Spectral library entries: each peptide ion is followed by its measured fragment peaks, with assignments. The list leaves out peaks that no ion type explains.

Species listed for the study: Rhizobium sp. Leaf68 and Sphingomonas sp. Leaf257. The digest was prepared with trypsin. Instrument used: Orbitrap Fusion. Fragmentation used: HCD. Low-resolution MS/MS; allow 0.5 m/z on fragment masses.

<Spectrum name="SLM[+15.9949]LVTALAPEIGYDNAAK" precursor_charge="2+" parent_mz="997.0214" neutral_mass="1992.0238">
<m_z>330.14 348.14 403.09 433.22 443.22 461.21 462.27 518.33 542.30 560.27 561.38 631.40 643.33 681.31 714.46 732.39 738.36 845.38 1077.61 1148.43</m_z>
<I>13 100 17 23 38 85 21 17 23 41 19 12 27 13 24 14 44 12 67 15</I>
<annotation>"b3-H2O" "b3" "y4" "a4" "b4-H2O" "b4" "b4+i" "y5" "b5-H2O" "b5" "b5+i" "y12(2+)" "b6-H2O" "y6" "b7-H2O" "b7" "y7" "b8" "y10" "y11"</annotation>
</Spectrum>
Reliability: secure

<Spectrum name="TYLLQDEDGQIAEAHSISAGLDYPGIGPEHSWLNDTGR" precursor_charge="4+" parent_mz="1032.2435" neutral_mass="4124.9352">
<m_z>135.97 237.11 265.07 333.19 360.11 378.18 379.20 430.11 491.32 492.22 543.38 656.40 684.91 741.46 818.69 861.49 900.18 948.54 951.04 957.57 1042.54 1050.56 1067.43 1078.29 1121.74</m_z>
<I>20 67 100 21 7 68 13 5 14 4 9 8 24 9 40 5 34 9 15 10 9 21 6 10 7</I>
<annotation>"immonium Y" "a2" "b2" "y3" "b3-H2O" "b3" "b3+i" "y4-H2O" "b4" "b4+i" "y9(2+)" "y11(2+)" "y12(2+)" "y13(2+)" "y15(2+)" "y7" "y16(2+)" "y8" "y27(3+)" "y17(2+)" "y19(2+)" "b20(2+)" "y9-H2O" "y20(2+)" "y21(2+)"</annotation>
</Spectrum>
Reliability: secure

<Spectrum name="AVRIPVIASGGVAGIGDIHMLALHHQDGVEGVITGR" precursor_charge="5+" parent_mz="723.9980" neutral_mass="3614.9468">
<m_z>143.06 269.16 375.32 440.26 454.42 511.45 602.36 634.54 636.43 637.41 731.40 733.51 749.52 750.50 752.62 794.76 809.35 820.59 821.51 833.09 851.50 887.53 904.08 985.71 1002.63 1021.67 1042.26 1100.00 1128.43</m_z>
<I>9 8 15 10 12 29 13 29 69 20 11 8 36 14 34 8 82 16 10 100 20 13 13 35 11 14 16 9 14</I>
<annotation>"a2" "b5(2+)" "b7(2+)" "b4" "b9(2+)" "b11(2+)" "y6" "y12(2+)" "b6" "b6+i" "y7" "y20(3+)" "b7" "b7+i" "y21(3+)" "y15(2+)" "y23(3+)" "b8" "b8+i" "y24(3+)" "y16(2+)" "y9" "y27(3+)" "y18(2+)" "y10" "b11" "y19(2+)" "y20(2+)" "y21(2+)"</annotation>
</Spectrum>
Reliability: secure

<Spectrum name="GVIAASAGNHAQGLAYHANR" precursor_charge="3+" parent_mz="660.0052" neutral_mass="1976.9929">
<m_z>129.11 157.06 175.09 270.15 313.21 341.19 360.24 481.24 497.30 498.20 546.72 570.54 608.04 619.18 642.43 643.41 704.96 731.43 740.43 784.05 819.54 855.01 901.48 911.60 1029.59 1030.52 1100.56</m_z>
<I>29 22 6 33 8 16 14 7 22 7 20 11 11 16 31 9 42 22 32 79 95 100 22 29 21 6 12</I>
<annotation>"a2" "b2" "y1" "b3" "a4" "b4" "y3" "b6-H2O" "y4" "y4+i" "y16(3+)" "y17(3+) or b7" "y18(3+)" "y11(2+)" "y5-H2O" "y5-H2O+i" "y13(2+)" "y6" "y14(2+)" "y15(2+)" "y16(2+)" "y17(2+)" "y8" "y18(2+)" "y9" "y9+i" "y10"</annotation>
</Spectrum>
Reliability: secure

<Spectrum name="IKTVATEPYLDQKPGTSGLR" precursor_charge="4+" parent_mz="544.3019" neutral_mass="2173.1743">
<m_z>136.08 175.09 442.37 478.04 529.75 586.49 590.35 667.93 687.42 688.44 716.52 743.39 815.47</m_z>
<I>11 12 8 49 35 55 11 37 100 23 47 13 10</I>
<annotation>"immonium Y" "y1" "b4" "y13(3+)" "y10(2+)" "y11(2+)" "y6" "y12(2+)" "y7" "y7+i" "y13(2+)" "b7" "y8"</annotation>
</Spectrum>
Reliability: secure